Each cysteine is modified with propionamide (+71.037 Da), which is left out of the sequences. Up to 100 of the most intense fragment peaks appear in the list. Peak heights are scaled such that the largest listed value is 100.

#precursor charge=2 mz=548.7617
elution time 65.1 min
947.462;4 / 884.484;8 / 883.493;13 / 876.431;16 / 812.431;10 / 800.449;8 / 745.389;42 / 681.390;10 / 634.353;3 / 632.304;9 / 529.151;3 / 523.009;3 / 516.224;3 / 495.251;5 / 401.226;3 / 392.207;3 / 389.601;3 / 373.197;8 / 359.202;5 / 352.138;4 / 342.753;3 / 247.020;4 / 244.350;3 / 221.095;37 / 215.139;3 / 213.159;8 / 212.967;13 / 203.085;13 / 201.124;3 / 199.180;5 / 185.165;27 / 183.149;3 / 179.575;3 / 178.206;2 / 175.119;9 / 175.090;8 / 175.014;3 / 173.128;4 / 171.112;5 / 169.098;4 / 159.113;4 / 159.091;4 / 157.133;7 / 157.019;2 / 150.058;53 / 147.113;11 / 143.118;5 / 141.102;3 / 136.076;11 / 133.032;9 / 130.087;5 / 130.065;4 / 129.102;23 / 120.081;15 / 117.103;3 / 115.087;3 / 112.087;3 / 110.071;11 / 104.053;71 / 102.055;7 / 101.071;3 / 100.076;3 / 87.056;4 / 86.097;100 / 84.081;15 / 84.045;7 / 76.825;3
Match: KM[+15.9949]GELGLMAM (confidence 35%) or none of these (confidence 65%)
Observed mass: 1095.509 Da
Ion assignments:
- 86.10: imm L/I
- 104.05: imm M
- 150.06: y1
- 745.39: b7
- 221.10: y2
- 876.43: b8
- 84.08: imm K-17
- 203.09: y2-18
- 681.39: b7-64
- 812.43: b8-64
- 632.30: b6
- 373.20: b7^2+
- 84.05: imm E-18
- 102.06: imm E
- 143.12: int(LG-28)
- 171.11: int(LG)
- 947.46: b9
- 352.14: y3

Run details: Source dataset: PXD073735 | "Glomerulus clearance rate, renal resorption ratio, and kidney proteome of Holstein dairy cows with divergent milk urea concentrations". The analysed material came from Bos taurus. Proteolytic enzyme: trypsin. Note that the instrument was Q Exactive HF.